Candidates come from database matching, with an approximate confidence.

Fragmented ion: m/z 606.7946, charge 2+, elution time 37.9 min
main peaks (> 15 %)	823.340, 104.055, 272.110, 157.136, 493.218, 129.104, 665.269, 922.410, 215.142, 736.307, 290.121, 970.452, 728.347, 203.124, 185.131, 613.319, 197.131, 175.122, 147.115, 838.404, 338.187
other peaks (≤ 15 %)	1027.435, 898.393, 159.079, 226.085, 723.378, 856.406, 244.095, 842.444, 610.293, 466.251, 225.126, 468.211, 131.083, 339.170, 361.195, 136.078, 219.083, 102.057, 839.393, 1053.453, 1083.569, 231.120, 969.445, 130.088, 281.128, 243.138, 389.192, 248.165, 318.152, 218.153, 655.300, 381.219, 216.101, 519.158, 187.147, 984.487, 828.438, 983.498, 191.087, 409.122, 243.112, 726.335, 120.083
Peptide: ELNQDFQYR 99%
Mods: none | Theoretical neutral mass: 1211.5571 Da | Precursor error: +14.5 ppm | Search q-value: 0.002 | Source protein: Uncharacterized protein (CKN69_04145, A0A7Z8D048) | Position in protein: 254-262 | Measured neutral mass: 1211.575 Da | Order taken from the database: E1-L2
Ions assigned:
- a1, 102.057
- immonium F, 120.083
- immonium Y, 136.078
- y1, 175.122
- a2, 215.142
- b2-H2O, 225.126
- b2, 243.138
- y2, 338.187
- b3-H2O, 339.170
- y3, 466.251
- b4-NH3, 468.211
- y4, 613.319
- y5, 728.347
- y6-H2O, 838.404
- y6, 856.406
- y7, 970.452

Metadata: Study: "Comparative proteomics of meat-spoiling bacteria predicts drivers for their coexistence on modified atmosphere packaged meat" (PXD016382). Sample details: material: bacterial cells; medium: meat simulation medium; time: exponential growth phase. Peptides were produced with trypsin as the protease. Mass spectrometer Q Exactive HF-X, fragmentation HCD.